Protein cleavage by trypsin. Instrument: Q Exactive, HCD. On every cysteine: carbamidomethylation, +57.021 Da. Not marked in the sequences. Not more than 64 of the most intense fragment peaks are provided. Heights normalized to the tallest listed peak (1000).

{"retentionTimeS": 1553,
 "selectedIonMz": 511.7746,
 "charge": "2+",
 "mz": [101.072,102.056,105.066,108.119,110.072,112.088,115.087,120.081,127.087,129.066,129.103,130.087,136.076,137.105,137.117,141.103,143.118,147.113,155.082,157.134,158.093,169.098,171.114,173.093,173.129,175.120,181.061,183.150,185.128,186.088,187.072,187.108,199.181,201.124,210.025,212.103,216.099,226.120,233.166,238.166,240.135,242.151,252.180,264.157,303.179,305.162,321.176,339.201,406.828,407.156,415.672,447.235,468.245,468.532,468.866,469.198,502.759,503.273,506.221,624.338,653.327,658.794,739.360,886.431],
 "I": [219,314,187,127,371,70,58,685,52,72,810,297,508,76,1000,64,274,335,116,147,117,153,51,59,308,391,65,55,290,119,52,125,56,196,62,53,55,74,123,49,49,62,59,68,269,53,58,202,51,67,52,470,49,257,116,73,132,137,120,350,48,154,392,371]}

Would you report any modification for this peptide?
Yes. To report: a heavy SILAC label on K1 and a heavy SILAC label on R9.

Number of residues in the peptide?
9 residues long.

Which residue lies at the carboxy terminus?
Arginine (R).

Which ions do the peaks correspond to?
185.128 (y1), 339.201 (y3), 468.245 (y4), 624.338 (y6), 739.360 (y7), 886.431 (y8), 102.056 (E immonium), 120.081 (F immonium)

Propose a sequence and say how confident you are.
K(+8.01)FDGVEGPR(+10.01)
Chance of being right: 99%

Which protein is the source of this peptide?
La-related protein 1 (LARP1, Q6PKG0, Homo sapiens), residues 367 to 375.

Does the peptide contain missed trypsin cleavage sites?
None.

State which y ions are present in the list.
y1, y3, y4, y6, y7 and y8.